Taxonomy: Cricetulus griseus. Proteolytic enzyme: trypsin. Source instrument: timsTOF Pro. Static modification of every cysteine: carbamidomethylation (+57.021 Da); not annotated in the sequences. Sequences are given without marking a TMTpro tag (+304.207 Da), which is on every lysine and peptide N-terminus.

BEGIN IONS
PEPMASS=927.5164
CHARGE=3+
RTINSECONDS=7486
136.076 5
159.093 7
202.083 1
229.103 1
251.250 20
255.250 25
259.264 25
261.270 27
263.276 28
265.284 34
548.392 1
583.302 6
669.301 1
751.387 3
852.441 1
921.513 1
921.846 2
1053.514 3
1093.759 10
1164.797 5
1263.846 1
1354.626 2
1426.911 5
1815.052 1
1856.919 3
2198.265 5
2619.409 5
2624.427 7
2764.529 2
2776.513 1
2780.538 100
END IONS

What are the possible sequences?
YDPATNSWDYVAPLKK (99%)

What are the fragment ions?
immonium Y at 136.076 | immonium W at 159.093 | b2 at 583.302 | b4 at 751.387 | b5 at 852.441 | precursor-H2O+++ at 921.513 | precursor-NH3+++ at 921.846 | b7 at 1053.514 | y4 at 1093.759 | y5 at 1164.797 | y6 at 1263.846 | b9 at 1354.626 | y7 at 1426.911 | y10 at 1815.052 | y14 at 2198.265 | precursor at 2780.538

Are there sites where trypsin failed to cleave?
1, namely after K15.

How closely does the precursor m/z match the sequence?
The calculated value is m/z 927.5195, and the resulting error is -3.3 ppm.

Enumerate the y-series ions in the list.
y4, y5, y6, y7, y10 and y14.

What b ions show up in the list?
b2, b4, b5, b7 and b9.